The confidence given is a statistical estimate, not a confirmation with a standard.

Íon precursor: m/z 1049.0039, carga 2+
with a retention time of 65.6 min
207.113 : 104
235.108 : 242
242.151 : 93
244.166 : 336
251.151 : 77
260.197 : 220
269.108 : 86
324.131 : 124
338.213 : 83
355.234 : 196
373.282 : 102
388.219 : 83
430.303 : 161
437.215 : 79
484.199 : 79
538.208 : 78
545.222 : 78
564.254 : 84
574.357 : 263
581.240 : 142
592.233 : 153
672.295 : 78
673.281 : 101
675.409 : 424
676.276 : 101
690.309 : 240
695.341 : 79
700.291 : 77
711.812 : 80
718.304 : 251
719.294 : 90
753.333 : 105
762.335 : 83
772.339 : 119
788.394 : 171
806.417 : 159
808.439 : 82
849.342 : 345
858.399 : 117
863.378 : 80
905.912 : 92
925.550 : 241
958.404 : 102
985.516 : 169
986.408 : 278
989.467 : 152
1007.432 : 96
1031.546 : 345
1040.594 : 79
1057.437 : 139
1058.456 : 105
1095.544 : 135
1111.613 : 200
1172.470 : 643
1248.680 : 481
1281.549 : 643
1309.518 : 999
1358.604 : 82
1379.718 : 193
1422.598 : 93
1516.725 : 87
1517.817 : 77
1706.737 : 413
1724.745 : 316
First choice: YAMNTHMHADHITGSGLLK (prob. 0.99)
Modifications: none
Theoretical neutral mass: 2095.9932 Da
Precursor mass error: +0.0 ppm
Backbone bonds with an ion: 13 of 18
Precursor neutral mass: 2095.993 Da
Matched peaks: 207.113 a2, 235.108 b2, 251.151 internal HI, 260.197 y2, 269.108 internal HM, 324.131 internal HAD, 373.282 y3, 430.303 y4, 437.215 internal ADHI, 484.199 internal MNTH, 574.357 y6, 581.240 b5, 675.409 y7, 690.309 a6, 700.291 b6-18, 711.812 b12^2, 718.304 b6, 753.333 b13-18^2, 762.335 b13^2, 849.342 b7, 925.550 y9, 958.404 a8, 986.408 b8, 1040.594 y10, 1057.437 b9, 1111.613 y11, 1172.470 b10, 1248.680 y12, 1309.518 b11, 1379.718 y13, 1422.598 b12, 1706.737 b16-18, 1724.745 b16

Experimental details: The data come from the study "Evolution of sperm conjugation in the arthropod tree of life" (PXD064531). Sample details: organism: Cuerna striata; material: spermatostyles (pooled from several males); extract: SDS-PAGE gel slice, in-gel tryptic digest; fraction: gel slice 4. Protease for the digest: trypsin. Instrument = Orbitrap Fusion Lumos.